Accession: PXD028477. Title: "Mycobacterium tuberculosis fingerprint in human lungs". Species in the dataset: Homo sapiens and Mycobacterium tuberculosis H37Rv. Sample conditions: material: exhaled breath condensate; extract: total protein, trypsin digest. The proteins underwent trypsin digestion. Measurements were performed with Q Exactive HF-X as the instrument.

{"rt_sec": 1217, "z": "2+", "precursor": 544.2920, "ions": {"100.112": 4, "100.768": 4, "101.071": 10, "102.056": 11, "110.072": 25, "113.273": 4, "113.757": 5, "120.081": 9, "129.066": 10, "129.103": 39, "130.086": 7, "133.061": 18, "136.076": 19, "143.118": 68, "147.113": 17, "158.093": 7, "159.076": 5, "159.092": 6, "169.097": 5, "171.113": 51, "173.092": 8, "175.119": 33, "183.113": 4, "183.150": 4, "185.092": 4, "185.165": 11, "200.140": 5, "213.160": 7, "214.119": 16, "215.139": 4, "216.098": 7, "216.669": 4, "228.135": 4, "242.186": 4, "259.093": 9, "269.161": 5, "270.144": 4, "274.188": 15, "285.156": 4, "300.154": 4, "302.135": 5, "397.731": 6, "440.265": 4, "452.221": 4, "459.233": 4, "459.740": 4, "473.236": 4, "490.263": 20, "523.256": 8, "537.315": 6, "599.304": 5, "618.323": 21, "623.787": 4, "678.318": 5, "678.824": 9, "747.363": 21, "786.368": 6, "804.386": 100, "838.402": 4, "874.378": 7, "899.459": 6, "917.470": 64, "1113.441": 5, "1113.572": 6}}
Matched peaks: y1 +R 175.12, y2 +V 274.19, y4 +SE 490.26, y5 +Q 618.32, y6 +E 747.36, y7 +G 804.39, y8 +L 917.47, b2 +AV 171.11, y1-17 158.09, y4-17 473.24, y7-18 786.37, y8-18 899.46, a2 143.12, VL-28 internal 185.17, VL internal 213.16, QS internal 216.10, LGE internal 300.15, imm Q 101.07, imm E 102.06
Peptide call: AVLGEQSEVR
Assignment confidence: 99%
Modifications: none | Molecular formula: C45H78N14O17 | Intensity explained: 58% | Cleavages seen: 7 of 9 | Protein match: Phthioceranic/hydroxyphthioceranic acid synthase (pks2, P9WQE9) | Protein's organism: Mycobacterium tuberculosis | Measured neutral mass: 1086.569 Da | Order not shown by the fragments: A1-V2, S7-E8